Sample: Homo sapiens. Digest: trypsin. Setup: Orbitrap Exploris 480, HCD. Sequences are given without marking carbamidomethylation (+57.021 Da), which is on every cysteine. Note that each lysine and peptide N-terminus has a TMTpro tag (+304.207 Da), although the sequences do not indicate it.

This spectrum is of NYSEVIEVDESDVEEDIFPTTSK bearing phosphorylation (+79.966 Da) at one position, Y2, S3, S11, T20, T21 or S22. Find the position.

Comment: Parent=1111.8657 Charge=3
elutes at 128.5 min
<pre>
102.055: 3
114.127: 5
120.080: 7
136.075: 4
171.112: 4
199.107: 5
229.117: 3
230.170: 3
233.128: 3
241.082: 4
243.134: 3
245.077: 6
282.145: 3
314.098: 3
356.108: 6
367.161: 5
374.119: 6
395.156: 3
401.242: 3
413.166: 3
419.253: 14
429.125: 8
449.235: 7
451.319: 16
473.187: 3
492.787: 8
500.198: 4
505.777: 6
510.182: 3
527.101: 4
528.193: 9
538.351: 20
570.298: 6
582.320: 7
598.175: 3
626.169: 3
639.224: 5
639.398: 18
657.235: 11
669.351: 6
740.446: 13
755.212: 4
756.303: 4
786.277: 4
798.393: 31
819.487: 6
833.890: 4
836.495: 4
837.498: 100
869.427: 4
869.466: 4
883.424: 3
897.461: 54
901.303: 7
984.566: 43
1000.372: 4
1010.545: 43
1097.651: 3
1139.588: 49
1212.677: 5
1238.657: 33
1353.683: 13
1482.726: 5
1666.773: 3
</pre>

The site of modification is S11; the peptide is NYSEVIEVDES[Phospho]DVEEDIFPTTSK. The fragment evidence, b5 at 897.461, b6 at 1010.545 and b7 at 1139.588, agrees with S11 but not with S3. A fit to b5 at 897.461, b6 at 1010.545 and b7 at 1139.588 is obtained with S11 and not with Y2. A fit to y4 at 740.446, y5 at 837.498 and y6 at 984.566 is obtained with S11 and not with T20.

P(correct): 99%
Labelled peaks: {"y1": 451.32, "y2": 538.35, "y3": 639.40, "y4": 740.45, "y5": 837.50, "y6": 984.57, "y6^2": 492.79, "y7": 1097.65, "y8": 1212.68, "b1": 419.25, "b2": 582.32, "b3": 669.35, "b4": 798.39, "b5": 897.46, "b6": 1010.55, "b7": 1139.59, "b8": 1238.66, "b9": 1353.68, "b10": 1482.73, "y5-H2O": 819.49, "b12-H3PO4": 1666.77, "a5": 869.47, "int(PT-CO)": 171.11, "int(PT)": 199.11, "int(EV)": 229.12, "int(IE)": 243.13, "int(DE)": 245.08, "int(EED-H2O)": 356.11, "int(EED)": 374.12, "int(EVDE)": 473.19, "int(DES[Phospho]D)": 527.10, "immonium E": 102.06, "immonium F": 120.08, "immonium Y": 136.08}